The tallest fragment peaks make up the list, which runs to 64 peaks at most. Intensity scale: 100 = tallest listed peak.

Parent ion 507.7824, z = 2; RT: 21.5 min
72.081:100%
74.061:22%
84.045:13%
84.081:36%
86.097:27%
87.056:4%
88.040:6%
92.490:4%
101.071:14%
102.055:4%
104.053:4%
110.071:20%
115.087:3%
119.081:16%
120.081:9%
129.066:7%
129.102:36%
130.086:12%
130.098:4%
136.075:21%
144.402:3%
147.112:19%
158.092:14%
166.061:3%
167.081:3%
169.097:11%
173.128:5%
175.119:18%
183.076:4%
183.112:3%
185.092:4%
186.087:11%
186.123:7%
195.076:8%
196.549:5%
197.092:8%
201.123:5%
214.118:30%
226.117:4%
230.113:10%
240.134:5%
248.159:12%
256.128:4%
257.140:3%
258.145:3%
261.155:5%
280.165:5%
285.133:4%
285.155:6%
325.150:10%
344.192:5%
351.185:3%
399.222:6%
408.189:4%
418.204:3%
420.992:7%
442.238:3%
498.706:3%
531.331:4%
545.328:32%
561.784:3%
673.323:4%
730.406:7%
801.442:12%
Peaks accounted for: {"147.112": "y1 +K", "248.159": "y2 +T", "545.328": "y5 +PSI", "730.406": "y7 +GQ", "801.442": "y8 +A", "214.118": "b2 +VN", "285.155": "b3 +A", "129.102": "y1-H2O", "130.086": "y1-NH3", "197.092": "b2-NH3", "325.150": "b4-NH3", "186.123": "a2", "129.066": "int. AG", "158.092": "int. NA-CO", "167.081": "int. PS-H2O", "173.128": "int. SI-CO", "183.112": "int. SI-H2O", "185.092": "int. PS", "186.087": "int. NA", "201.123": "int. SI", "226.117": "int. QP", "399.222": "int. PSIT", "72.081": "imm(V)", "74.061": "imm(T)", "84.045": "imm(Q-NH3)", "84.081": "imm(K-NH3)", "86.097": "imm(L/I)", "87.056": "imm(N)", "101.071": "imm(Q)"}
Proposed sequence: VNAGQPSITK
ID confidence: 99%
Calculated monoisotopic mass: 1013.5506 Da
Bonds covered: 5 of 9
From protein: Periostin (POSTN, A0A671WQV8)
Organism: Sparus aurata
Measured neutral mass: 1013.550 Da
Residues whose order the peaks leave open: V1-N2, G4-Q5, P6-I8

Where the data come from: The material is from Sparus aurata. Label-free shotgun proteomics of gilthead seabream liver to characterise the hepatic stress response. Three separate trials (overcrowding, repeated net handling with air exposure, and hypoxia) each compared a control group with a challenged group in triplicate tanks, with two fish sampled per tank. Sample conditions: material: liver; trial: hypoxia; time: 48 h. Protease: trypsin. Recorded on Q Exactive.